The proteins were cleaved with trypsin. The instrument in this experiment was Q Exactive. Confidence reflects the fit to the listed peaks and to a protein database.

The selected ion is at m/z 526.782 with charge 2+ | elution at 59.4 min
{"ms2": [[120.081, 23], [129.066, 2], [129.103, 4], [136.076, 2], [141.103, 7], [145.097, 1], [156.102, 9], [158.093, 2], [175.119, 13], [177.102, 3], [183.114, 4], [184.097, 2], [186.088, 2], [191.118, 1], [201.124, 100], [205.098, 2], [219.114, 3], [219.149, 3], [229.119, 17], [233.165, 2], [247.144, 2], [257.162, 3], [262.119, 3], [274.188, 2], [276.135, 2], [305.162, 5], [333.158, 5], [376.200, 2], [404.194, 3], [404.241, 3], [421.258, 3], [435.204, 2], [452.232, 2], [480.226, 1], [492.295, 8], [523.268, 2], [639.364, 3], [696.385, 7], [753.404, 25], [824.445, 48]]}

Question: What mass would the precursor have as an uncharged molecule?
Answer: Multiplying (m/z − 1.00728) by 2 gives a neutral mass of 1051.549 Da.

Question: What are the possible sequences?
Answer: DIAGGFAFVR
Confidence: 0.99

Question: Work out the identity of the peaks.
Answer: imm. F = 120.081 | internal-AG = 129.066 | y1-NH3 = 158.093 | y1 = 175.119 | internal-GF-CO = 177.102 | internal-AGG = 186.088 | internal-FA-CO = 191.118 | a2 = 201.124 | internal-GF = 205.098 | internal-FA = 219.114 | internal-FV-CO = 219.149 | b2 = 229.119 | internal-FV = 247.144 | y2-NH3 = 257.162 | internal-GGF = 262.119 | y2 = 274.188 | internal-GFA = 276.135 | internal-AGGF = 333.158 | y3 = 421.258 | y4 = 492.295 | y5 = 639.364 | y6 = 696.385 | y7 = 753.404 | y8 = 824.445

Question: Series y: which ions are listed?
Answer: y1, y2, y3, y4, y5, y6, y7 and y8.